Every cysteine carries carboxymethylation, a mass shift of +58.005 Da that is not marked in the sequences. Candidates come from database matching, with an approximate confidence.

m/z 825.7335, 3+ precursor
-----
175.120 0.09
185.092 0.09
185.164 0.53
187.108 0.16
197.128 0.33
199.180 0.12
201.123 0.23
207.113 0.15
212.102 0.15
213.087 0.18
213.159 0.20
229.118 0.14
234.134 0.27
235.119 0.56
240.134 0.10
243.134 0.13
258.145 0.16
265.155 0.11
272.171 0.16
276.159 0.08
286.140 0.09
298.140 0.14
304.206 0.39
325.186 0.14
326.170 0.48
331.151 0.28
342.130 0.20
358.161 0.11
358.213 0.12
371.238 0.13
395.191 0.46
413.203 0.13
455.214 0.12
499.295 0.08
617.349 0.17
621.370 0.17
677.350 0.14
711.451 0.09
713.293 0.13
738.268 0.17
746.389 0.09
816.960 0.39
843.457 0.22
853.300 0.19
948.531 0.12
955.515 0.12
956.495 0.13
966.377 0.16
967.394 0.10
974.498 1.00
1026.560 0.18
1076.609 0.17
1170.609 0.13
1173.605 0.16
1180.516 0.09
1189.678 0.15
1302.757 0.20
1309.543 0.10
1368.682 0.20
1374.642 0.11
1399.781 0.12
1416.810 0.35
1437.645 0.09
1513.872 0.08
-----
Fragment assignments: {"y2": 276.159, "y5": 738.268, "y6": 853.300, "y7": 966.377, "y9": 1180.516, "y10": 1309.543, "y11": 1437.645, "b2": 213.159, "y2-18": 258.145, "b13-18(2+)": 746.389, "a2": 185.164}
Top candidate: IVPDEIEEIKETLIDWCDEK [90%]
Modifications: only the fixed ones; Molecular formula: C109H171N23O40S; Calculated mass: 2474.1774 Da; Error: +0.5 ppm; Intensity explained: 15%; Bond coverage: 8 of 19; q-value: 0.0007; Precursor neutral mass: 2474.179 Da

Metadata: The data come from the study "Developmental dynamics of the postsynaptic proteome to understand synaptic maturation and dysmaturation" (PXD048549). Species listed for the study: Callithrix jacchus and Mus musculus. Enzyme used for proteolysis: trypsin. Fragmentation by HCD; spectra measured on Q Exactive HF-X.